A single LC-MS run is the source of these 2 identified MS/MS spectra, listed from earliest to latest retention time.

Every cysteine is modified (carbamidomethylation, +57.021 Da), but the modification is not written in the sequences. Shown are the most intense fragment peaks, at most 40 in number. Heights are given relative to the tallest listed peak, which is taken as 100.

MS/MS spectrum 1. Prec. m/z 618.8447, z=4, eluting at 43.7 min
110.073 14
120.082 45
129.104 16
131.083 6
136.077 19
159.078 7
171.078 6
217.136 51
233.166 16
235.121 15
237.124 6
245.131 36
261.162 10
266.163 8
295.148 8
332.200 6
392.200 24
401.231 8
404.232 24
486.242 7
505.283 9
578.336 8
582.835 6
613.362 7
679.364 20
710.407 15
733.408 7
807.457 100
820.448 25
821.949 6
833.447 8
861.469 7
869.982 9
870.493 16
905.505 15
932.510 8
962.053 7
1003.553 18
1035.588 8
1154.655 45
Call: ASPFFLAVGYHKPHIPFRYPK, probability 0.90
PTMs: none
Peak identities:
- 807.457: y6+
- 217.136: int. PF-CO
- 1154.655: y9+
- 120.082: immonium F
- 245.131: int. PF
- 820.448: y13++
- 404.232: y6++
- 392.200: int. PFF
- 136.077: immonium Y
- 129.104: y1-H2O+
- 233.166: int. FL-CO
- 235.121: int. PH
- 905.505: y15++
- 710.407: y5+
- 110.073: immonium H
- 261.162: int. FL
- 505.283: int. PFFL
- 869.982: y14++
- 833.447: b8+
- 295.148: int. FF
- 1035.588: y17++
- 401.231: int. PFR
- 266.163: int. HK
- 962.053: y16++
- 159.078: b2+
- 861.469: y14-NH3++
- 131.083: a2+
- 332.200: int. FLA

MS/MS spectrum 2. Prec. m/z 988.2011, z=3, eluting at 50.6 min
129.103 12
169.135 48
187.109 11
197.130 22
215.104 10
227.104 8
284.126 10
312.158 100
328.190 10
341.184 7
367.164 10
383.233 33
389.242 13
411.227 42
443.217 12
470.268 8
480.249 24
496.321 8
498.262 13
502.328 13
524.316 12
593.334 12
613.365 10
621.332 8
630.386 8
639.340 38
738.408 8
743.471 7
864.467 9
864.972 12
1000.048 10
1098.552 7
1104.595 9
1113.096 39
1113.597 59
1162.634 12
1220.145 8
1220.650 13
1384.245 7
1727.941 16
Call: PVDVLDVPEGTLPDKQSTEQAIQLLEK, probability 0.90
PTMs: none
Peak identities:
- 312.158: b3+
- 1113.597: y20++ M+1
- 169.135: a2+
- 411.227: b4+
- 1113.096: y20++
- 639.340: b6+
- 383.233: a4+
- 197.130: b2+
- 1727.941: y15+
- 1220.650: y22++ M+1
- 498.262: int. PEGTL
- 502.328: y4+
- 389.242: y3+
- 524.316: b5+
- 1162.634: y21++
- 443.217: int. DVLD
- 864.972: y15++ M+1
- 129.103: y1-H2O+
- 187.109: int. VD-CO
- 1000.048: y18++
- 328.190: int. DVL
- 215.104: int. VD
- 613.365: y5-NH3+
- 284.126: int. PEG
- 864.467: y15++
- 621.332: b6-H2O+
- 630.386: y5+
- 738.408: b7+
- 227.104: int. PE
- 1220.145: y22++
- 743.471: y6+
- 341.184: int. PDK

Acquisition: Sample species: Homo sapiens. Frag. method: HCD.